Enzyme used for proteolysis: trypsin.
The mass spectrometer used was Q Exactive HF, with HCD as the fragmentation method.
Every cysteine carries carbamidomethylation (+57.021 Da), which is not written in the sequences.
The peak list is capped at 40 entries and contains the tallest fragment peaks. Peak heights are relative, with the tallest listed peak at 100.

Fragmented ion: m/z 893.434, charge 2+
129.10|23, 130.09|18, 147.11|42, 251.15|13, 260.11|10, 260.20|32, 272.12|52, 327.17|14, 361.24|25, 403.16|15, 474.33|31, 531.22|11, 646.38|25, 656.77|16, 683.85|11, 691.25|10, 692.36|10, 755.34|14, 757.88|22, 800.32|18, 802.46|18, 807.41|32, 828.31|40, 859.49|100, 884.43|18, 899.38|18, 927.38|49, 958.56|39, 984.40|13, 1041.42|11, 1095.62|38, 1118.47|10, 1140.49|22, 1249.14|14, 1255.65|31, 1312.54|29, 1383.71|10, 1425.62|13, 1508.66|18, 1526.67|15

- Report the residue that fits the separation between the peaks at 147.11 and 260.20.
  gap=113.09; residue=leucine or isoleucine (L/I); residue mass=113.08

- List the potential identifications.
  GDVMQCHVGGVGDLTIK, 0.99

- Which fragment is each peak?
  m/z 859.49: y9
m/z 272.12: b3
m/z 927.38: b8
m/z 147.11: y1
m/z 828.31: b7
m/z 958.56: y10
m/z 1095.62: y11
m/z 260.20: y2
m/z 807.41: y15++
m/z 474.33: y4
m/z 1255.65: y12
m/z 1312.54: b13
m/z 361.24: y3
m/z 646.38: y6
m/z 129.10: y1-H2O
m/z 1140.49: b11
m/z 757.88: y14++
m/z 1508.66: b15-H2O
m/z 884.43: p-H2O++
m/z 899.38: a8
m/z 802.46: y8
m/z 800.32: a7
m/z 130.09: y1-NH3
m/z 656.77: b13++
m/z 403.16: b4
m/z 1526.67: b15
m/z 984.40: b9
m/z 1425.62: b14
m/z 1041.42: b10
m/z 531.22: b5
m/z 683.85: y13-NH3++
m/z 1383.71: y13
m/z 260.11: MQ internal
m/z 692.36: y13++
m/z 691.25: b6

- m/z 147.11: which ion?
  Ion y1 is the peak at m/z 147.11: the last residue (K), charge 1+.